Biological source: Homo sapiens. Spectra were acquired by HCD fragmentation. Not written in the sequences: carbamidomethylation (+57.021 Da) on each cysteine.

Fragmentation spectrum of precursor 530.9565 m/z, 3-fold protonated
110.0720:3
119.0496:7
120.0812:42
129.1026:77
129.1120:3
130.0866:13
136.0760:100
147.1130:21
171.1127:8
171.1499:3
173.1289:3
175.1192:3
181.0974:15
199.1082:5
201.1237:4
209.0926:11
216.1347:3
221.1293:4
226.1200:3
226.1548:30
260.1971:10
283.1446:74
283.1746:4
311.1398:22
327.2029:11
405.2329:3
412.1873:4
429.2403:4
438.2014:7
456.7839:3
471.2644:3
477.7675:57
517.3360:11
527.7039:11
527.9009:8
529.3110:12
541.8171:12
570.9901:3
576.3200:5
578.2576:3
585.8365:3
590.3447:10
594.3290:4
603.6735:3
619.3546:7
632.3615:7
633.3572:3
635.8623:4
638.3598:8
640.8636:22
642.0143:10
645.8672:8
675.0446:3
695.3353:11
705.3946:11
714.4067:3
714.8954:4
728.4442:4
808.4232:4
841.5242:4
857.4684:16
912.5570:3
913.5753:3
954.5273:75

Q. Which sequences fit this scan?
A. YFTPKPPQDSAVIK
Certainty: 99%

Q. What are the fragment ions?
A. 147.1130 (y1+); 260.1971 (y2+); 517.3360 (y5+); 632.3615 (y6+); 857.4684 (y8+); 429.2403 (y8++); 954.5273 (y9+); 477.7675 (y9++); 541.8171 (y10++); 590.3447 (y11++); 640.8636 (y12++); 714.4067 (y13++); 311.1398 (b2+); 412.1873 (b3+); 129.1026 (y1-H2O+); 130.0866 (y1-NH3+); 705.3946 (y13-H2O++); 283.1446 (a2+); 171.1127 (int. AV); 181.0974 (int. TP-H2O); 199.1082 (int. TP); 226.1200 (int. PQ); 226.1548 (int. PK); 327.2029 (int. TPK); 438.2014 (int. PPQD); 120.0812 (imm. F); 136.0760 (imm. Y)